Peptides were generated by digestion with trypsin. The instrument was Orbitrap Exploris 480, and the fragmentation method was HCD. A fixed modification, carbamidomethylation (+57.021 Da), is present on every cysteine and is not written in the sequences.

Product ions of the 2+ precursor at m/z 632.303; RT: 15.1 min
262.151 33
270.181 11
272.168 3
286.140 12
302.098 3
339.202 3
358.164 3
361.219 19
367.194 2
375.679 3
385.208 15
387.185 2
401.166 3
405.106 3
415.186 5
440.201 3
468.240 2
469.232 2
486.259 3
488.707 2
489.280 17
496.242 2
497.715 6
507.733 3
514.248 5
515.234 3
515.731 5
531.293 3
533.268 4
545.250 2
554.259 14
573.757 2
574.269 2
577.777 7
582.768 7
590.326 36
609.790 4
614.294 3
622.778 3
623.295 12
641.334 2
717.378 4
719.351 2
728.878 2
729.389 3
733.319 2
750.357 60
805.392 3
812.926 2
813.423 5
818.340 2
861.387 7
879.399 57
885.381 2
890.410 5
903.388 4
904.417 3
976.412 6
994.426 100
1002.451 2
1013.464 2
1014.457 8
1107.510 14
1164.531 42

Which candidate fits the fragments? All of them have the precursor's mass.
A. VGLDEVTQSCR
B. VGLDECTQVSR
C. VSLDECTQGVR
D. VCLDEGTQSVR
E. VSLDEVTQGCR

B (VGLDECTQVSR). The b and y ions that match come to 13 for A, 19 for B, 2 for C, 6 for D and 2 for E.

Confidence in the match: near certain, 99%
Peak annotations: 262.151 [y2]; 270.181 [b3]; 286.140 [int. GLD]; 358.164 [int. LDE]; 361.219 [y3]; 367.194 [b4-H2O]; 375.679 [y6++]; 385.208 [b4]; 405.106 [int. DEC]; 415.186 [int. GLDE]; 440.201 [y7++]; 486.259 [a5]; 488.707 [y8-H2O++]; 489.280 [y4]; 496.242 [b5-H2O]; 497.715 [y8++]; 514.248 [b5]; 545.250 [y9-H2O++]; 554.259 [y9++]; 582.768 [y10++]; 590.326 [y5]; 623.295 [precursor-H2O++]; 750.357 [y6]; 861.387 [y7-H2O]; 879.399 [y7]; 885.381 [b8-H2O]; 903.388 [b8]; 976.412 [y8-H2O]; 994.426 [y8]; 1002.451 [b9]; 1107.510 [y9]; 1164.531 [y10]
Probably co-isolated: DADAGNWSAAER [z=2] - 302.098 [b3]; 533.268 [y5]; 719.351 [y6]; 890.410 [y8]